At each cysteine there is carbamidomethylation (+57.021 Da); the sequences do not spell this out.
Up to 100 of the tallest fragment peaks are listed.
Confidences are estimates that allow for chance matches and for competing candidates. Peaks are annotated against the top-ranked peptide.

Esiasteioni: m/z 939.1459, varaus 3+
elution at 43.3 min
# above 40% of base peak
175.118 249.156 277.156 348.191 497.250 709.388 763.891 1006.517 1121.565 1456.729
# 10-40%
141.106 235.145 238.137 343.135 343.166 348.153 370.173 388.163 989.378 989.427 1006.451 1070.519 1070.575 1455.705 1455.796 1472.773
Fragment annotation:
175.118,y1
497.250,y4
763.891,y15 2+
1006.517,y20 2+
277.156,b2
348.191,b3
249.156,a2
Assignment: LYALNDNMIAAVAGMTADASILVNHAR (confidence 0.60)
Measured neutral mass: 2814.416 Da

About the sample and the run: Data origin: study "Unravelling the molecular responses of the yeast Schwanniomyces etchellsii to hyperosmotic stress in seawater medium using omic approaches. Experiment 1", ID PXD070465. The sample: organism: Schwanniomyces etchellsii; strain: CECT 11406; material: yeast cells. Proteins were subjected to digestion with trypsin. The experiment used TripleTOF 6600+ as its mass spectrometer.